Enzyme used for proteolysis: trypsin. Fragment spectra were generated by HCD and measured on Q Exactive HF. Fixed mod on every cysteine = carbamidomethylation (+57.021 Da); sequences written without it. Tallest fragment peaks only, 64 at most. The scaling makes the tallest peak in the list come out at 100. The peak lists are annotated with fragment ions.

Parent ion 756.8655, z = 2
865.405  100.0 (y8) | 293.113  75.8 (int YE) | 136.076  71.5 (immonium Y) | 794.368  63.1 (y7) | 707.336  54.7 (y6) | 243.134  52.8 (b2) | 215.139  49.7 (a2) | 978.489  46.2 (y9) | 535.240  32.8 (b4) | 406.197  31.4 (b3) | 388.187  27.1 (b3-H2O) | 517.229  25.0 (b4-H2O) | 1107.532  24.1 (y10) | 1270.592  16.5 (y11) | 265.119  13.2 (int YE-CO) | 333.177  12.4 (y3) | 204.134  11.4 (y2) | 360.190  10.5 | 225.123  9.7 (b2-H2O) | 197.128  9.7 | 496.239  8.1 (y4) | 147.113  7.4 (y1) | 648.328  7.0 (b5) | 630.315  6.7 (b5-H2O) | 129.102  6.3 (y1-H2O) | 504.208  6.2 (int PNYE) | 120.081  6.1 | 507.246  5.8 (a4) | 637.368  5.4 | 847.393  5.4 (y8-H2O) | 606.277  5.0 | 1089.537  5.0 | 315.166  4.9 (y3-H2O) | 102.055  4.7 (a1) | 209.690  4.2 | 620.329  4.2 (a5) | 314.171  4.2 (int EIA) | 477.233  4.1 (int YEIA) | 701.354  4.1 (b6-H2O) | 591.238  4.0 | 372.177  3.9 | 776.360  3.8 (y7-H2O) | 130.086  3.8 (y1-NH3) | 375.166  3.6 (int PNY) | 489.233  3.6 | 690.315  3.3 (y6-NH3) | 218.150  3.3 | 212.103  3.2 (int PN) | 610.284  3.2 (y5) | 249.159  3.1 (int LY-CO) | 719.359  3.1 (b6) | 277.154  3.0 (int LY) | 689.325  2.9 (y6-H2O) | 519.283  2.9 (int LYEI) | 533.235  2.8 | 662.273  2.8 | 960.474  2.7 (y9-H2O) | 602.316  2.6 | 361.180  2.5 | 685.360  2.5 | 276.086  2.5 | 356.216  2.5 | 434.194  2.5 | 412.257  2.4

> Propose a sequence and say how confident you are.
ELYEIASPNYEGK (near certain)

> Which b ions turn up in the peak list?
b2, b3, b4, b5 and b6.

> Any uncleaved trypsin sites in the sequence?
None.